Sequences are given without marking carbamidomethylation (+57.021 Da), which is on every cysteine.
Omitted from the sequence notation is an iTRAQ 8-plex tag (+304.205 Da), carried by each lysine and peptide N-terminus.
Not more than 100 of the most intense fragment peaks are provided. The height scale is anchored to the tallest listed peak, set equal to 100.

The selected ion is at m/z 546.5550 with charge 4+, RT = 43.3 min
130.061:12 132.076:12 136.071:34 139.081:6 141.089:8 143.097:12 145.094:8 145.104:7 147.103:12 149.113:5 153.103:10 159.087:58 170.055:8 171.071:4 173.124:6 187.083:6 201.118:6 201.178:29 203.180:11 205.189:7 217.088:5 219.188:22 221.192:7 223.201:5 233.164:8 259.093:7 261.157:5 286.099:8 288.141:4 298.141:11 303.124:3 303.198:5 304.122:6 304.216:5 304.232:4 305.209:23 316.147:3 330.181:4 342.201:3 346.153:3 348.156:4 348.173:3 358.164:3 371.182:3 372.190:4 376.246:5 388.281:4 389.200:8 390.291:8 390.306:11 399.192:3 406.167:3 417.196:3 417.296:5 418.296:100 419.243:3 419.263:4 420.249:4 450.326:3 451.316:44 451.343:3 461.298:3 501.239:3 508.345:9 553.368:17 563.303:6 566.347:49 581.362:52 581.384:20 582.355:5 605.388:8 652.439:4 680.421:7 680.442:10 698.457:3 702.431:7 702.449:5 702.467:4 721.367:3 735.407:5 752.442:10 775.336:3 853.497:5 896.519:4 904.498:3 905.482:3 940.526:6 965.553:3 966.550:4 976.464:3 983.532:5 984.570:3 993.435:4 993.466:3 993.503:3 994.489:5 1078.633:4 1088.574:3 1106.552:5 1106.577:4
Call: LYVTN[Deamidated]SLFSTWDK, probability 0.95
Modified residues: deamidation on N5 | Calculated mass: 2182.1771 Da | Cleavages seen: 7 of 12 | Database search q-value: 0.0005 | Stretches of unproven order: T4-N5, L7-W11
Identified fragments: 298.141 [int. VTN[Deamidated]-H2O], 316.147 [int. VTN[Deamidated]], 390.306 [a1], 417.196 [int. TN[Deamidated]SL], 418.296 [b1], 451.316 [y1], 553.368 [a2], 566.347 [y2], 581.362 [b2], 652.439 [a3], 680.421 [b3], 735.407 [y3-NH3], 896.519 [b5], 983.532 [b6]

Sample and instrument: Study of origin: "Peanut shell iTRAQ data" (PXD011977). The analysed material came from Arachis hypogaea. Conditions of this sample: run type: fraction series; material: shell; extract: high-pH reversed-phase peptide fraction; itraq channels: mixed treatment conditions. The proteins had been digested by trypsin. Recorded on TripleTOF 5600.